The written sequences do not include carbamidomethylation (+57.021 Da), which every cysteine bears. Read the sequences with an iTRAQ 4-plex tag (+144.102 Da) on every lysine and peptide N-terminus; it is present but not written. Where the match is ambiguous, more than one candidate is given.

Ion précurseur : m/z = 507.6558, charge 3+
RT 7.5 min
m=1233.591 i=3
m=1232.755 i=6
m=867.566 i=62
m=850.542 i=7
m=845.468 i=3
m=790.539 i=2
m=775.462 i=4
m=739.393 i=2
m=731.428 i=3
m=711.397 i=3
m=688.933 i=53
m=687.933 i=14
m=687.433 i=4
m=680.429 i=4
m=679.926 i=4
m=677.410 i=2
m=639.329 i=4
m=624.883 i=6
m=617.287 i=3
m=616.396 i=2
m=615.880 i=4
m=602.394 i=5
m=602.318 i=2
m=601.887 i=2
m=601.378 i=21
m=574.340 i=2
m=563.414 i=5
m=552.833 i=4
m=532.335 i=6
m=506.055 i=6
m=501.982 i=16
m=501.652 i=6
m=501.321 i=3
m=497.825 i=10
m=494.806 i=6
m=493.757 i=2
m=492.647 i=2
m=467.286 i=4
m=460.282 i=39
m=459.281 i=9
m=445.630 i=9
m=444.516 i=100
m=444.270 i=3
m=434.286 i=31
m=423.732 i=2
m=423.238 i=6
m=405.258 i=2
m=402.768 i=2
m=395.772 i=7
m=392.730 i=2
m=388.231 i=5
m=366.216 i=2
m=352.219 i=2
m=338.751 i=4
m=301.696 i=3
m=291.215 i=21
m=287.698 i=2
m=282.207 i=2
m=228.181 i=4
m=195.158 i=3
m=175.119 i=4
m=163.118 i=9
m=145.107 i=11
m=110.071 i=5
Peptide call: KGQENLKK
Chance of being right: 99%
Other contenders: n/a
Elemental formula: C56[13C]12H121N17[15N]4O17
Matched intensity: 17%
Cleavages seen: 6 of 7
Neutral mass: 1519.946 Da
Fragment matches:
m=1233.591 i=3 [unassigned]
m=1232.755 i=6 [unassigned]
m=867.566 i=62 [unassigned]
m=850.542 i=7 [unassigned]
m=845.468 i=3 [b5]
m=790.539 i=2 [y4]
m=775.462 i=4 [unassigned]
m=739.393 i=2 [unassigned]
m=731.428 i=3 [b4]
m=711.397 i=3 [unassigned]
m=688.933 i=53 [unassigned]
m=687.933 i=14 [unassigned]
m=687.433 i=4 [unassigned]
m=680.429 i=4 [unassigned]
m=679.926 i=4 [unassigned]
m=677.410 i=2 [unassigned]
m=639.329 i=4 [unassigned]
m=624.883 i=6 [unassigned]
m=617.287 i=3 [unassigned]
m=616.396 i=2 [unassigned]
m=615.880 i=4 [b7^2]
m=602.394 i=5 [unassigned]
m=602.318 i=2 [unassigned]
m=601.887 i=2 [unassigned]
m=601.378 i=21 [unassigned]
m=574.340 i=2 [unassigned]
m=563.414 i=5 [y2]
m=552.833 i=4 [y7^2]
m=532.335 i=6 [unassigned]
m=506.055 i=6 [unassigned]
m=501.982 i=16 [precursor-NH3^3]
m=501.652 i=6 [precursor-H2O^3]
m=501.321 i=3 [unassigned]
m=497.825 i=10 [unassigned]
m=494.806 i=6 [unassigned]
m=493.757 i=2 [unassigned]
m=492.647 i=2 [unassigned]
m=467.286 i=4 [unassigned]
m=460.282 i=39 [unassigned]
m=459.281 i=9 [unassigned]
m=445.630 i=9 [unassigned]
m=444.516 i=100 [unassigned]
m=444.270 i=3 [unassigned]
m=434.286 i=31 [unassigned]
m=423.732 i=2 [unassigned]
m=423.238 i=6 [b5^2]
m=405.258 i=2 [unassigned]
m=402.768 i=2 [unassigned]
m=395.772 i=7 [y4^2]
m=392.730 i=2 [unassigned]
m=388.231 i=5 [unassigned]
m=366.216 i=2 [b4^2]
m=352.219 i=2 [unassigned]
m=338.751 i=4 [y3^2]
m=301.696 i=3 [b3^2]
m=291.215 i=21 [y1]
m=287.698 i=2 [unassigned]
m=282.207 i=2 [y2^2]
m=228.181 i=4 [unassigned]
m=195.158 i=3 [unassigned]
m=175.119 i=4 [unassigned]
m=163.118 i=9 [unassigned]
m=145.107 i=11 [tag ion]
m=110.071 i=5 [unassigned]

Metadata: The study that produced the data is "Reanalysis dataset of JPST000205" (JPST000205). Organism of origin: Homo sapiens. Conditions of this sample: strain: HCT116; material: cells; health: colorectal cancer; itraq mix: metastatic clone (116, 117) vs non-metastatic parent clone (114, 115). Digestion was done with trypsin. The instrument used was LTQ Orbitrap Velos.